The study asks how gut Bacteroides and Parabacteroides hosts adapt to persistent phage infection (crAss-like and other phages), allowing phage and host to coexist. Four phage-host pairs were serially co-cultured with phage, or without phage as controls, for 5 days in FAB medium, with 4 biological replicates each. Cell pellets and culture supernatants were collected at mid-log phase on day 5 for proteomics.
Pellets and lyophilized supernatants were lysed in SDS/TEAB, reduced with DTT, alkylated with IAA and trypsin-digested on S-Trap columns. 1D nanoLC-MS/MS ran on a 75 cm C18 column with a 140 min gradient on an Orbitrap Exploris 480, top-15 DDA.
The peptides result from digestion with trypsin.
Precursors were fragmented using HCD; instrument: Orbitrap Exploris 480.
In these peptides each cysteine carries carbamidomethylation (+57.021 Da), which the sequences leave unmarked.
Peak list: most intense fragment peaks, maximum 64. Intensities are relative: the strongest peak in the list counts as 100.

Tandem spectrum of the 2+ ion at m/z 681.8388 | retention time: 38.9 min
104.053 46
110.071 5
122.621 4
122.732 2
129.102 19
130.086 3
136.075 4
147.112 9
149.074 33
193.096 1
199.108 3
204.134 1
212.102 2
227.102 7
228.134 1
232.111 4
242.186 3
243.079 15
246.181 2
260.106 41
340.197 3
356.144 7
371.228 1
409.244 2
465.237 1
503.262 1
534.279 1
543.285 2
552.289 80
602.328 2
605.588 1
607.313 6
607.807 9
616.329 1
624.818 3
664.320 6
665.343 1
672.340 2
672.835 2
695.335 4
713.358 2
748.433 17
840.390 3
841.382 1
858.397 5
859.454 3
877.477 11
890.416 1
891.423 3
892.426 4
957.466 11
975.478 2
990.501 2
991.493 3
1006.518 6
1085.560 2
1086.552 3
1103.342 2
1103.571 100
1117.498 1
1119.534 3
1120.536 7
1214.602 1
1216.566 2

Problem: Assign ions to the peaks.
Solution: 104.05: immonium M | 129.10: y1-H2O | 130.09: y1-NH3 | 136.08: immonium Y | 147.11: y1 | 199.11: internal PE-CO | 212.10: internal PN | 227.10: internal PE | 232.11: a2 | 243.08: b2-NH3 | 246.18: y2 | 260.11: b2 | 340.20: internal PNK | 356.14: internal PEE | 409.24: y3 | 503.26: internal PNKY | 543.29: y9-H2O++ | 552.29: y9++ | 602.33: internal PNKYV | 607.31: y10-H2O++ | 607.81: y10-NH3++ | 672.84: precursor-H2O++ | 695.34: internal PEEPNK | 748.43: y6 | 877.48: y7 | 1006.52: y8 | 1085.56: y9-H2O | 1086.55: y9-NH3 | 1103.57: y9 | 1117.50: b9 | 1214.60: y10-NH3 | 1216.57: b10

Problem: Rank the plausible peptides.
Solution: MQPEEPNKYVK (prob. 99%)

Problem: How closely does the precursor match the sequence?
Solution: Since the calculated m/z is 681.8397, the error works out to -1.4 ppm.

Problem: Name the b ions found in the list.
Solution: b2, b9 and b10.

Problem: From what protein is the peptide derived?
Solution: FeS cluster assembly protein SufB (sufB, A0A6N2X1N8, Bacteroides intestinalis), residues 1 to 11 (other genes whose proteins hold it: 2).